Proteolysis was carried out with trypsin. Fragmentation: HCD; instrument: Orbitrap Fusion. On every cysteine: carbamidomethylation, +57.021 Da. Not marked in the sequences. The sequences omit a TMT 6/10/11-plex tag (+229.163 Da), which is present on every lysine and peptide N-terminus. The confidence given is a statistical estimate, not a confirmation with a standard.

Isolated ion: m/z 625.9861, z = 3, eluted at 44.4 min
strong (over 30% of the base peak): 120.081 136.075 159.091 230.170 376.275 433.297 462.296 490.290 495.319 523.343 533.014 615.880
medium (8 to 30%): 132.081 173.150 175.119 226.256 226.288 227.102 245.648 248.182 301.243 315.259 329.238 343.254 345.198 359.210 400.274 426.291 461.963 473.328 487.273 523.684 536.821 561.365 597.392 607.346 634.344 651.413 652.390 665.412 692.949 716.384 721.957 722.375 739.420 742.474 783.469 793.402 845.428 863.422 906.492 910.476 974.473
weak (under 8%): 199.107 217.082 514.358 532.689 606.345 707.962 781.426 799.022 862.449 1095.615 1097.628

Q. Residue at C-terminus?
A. The residue is lysine (K).

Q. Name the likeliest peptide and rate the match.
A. IM[Oxidation]PEEEYSEFK
Est. probability: 0.99
Runners-up: none

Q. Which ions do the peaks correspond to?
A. 120.081 is Imm-F; 136.075 is Imm-Y; 230.170 is cleaved tag; 315.259 is a1; 343.254 is b1; 376.275 is y1; 426.291 is b2-CH4SO; 462.296 is a2; 490.290 is b2; 523.343 is y2; 652.390 is y3; 716.384 is b4; 739.420 is y4; 781.426 is b5-CH4SO; 845.428 is b5; 910.476 is b6-CH4SO; 974.473 is b6

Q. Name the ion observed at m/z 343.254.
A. The m/z 343.254 peak is b1, meaning the first residue (I), charge 1+.

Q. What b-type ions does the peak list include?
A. b1, b2, b4, b5 and b6.